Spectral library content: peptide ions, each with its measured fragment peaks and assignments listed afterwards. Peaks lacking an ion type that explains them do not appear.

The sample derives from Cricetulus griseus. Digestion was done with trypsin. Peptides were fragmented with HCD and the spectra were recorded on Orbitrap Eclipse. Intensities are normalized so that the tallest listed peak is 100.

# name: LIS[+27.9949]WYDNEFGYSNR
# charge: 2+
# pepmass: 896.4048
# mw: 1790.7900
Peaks
1678.715/4% "y13+"
1565.630/100% "y12+"
1547.622/17% "y12-H2O+"
1450.604/19% "y11+"
1264.525/79% "y10+"
1247.502/6% "y10-NH3+"
1101.462/86% "y9+"
1084.438/9% "y9-NH3+"
1083.452/5% "y9-H2O+"
986.435/50% "y8+"
969.412/6% "y8-NH3+"
872.391/21% "y7+"
854.383/4% "y7-H2O+"
743.348/52% "y6+"
726.317/4% "y6-NH3+"
596.280/46% "y5+"
578.263/4% "y5-H2O+"
539.259/12% "y4+"
465.178/6% "internal S[+27.9949]WY"
447.168/7% "internal S[+27.9949]WY-H2O"
376.195/30% "y3+"
342.203/29% "b3+"
302.114/4% "internal S[+27.9949]W"
289.162/6% "y2+"
284.104/15% "internal S[+27.9949]W-H2O"
274.119/5% "internal S[+27.9949]W-CO"
251.103/10% "internal YS"
229.119/3% "internal IS[+27.9949]"
227.176/36% "b2+"
223.108/10% "internal YS-CO"
201.124/3% "internal IS[+27.9949]-CO"
199.181/87% "a2+"
175.119/10% "y1+"
159.092/19% "imm(W)"
Conf.: fairly high